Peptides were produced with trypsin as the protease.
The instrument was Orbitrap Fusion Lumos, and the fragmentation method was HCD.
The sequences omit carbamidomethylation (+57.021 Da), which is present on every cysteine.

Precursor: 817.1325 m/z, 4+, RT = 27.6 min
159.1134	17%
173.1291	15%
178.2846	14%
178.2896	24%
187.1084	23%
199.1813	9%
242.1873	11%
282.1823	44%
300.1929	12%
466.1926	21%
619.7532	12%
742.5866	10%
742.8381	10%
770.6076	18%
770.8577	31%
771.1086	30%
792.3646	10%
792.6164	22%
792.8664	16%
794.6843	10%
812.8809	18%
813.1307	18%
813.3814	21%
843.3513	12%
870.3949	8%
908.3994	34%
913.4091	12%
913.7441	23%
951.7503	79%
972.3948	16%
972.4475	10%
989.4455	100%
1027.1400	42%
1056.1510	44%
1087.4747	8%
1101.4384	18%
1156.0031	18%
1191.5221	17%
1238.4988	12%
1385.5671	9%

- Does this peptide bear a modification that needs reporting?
  The answer is no.

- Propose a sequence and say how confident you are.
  {"VSILDENIAHDDKPGLYFHEEYVDMCR": "99%"}

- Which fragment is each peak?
  159.1134 = a2, 187.1084 = b2, 282.1823 = b3-H2O, 300.1929 = b3, 466.1926 = y3, 619.7532 = y9++, 770.6076 = y25++++, 770.8577 = y25++++ isotope, 771.1086 = y25++++ 2nd isotope, 792.3646 = y26++++, 792.6164 = y26++++ isotope, 792.8664 = y26++++ 2nd isotope, 794.6843 = y19+++, 812.8809 = parent-NH3++++, 813.1307 = parent-NH3++++ isotope, 813.3814 = parent-NH3++++ 2nd isotope, 843.3513 = y6, 870.3949 = y21+++, 908.3994 = y14++, 913.4091 = y22+++, 913.7441 = y22+++ isotope, 951.7503 = y23+++, 972.3948 = y7, 972.4475 = y15++, 989.4455 = y24+++, 1027.1400 = y25+++, 1056.1510 = y26+++, 1087.4747 = y17++, 1101.4384 = y8, 1156.0031 = y18++, 1191.5221 = y19++, 1238.4988 = y9, 1385.5671 = y10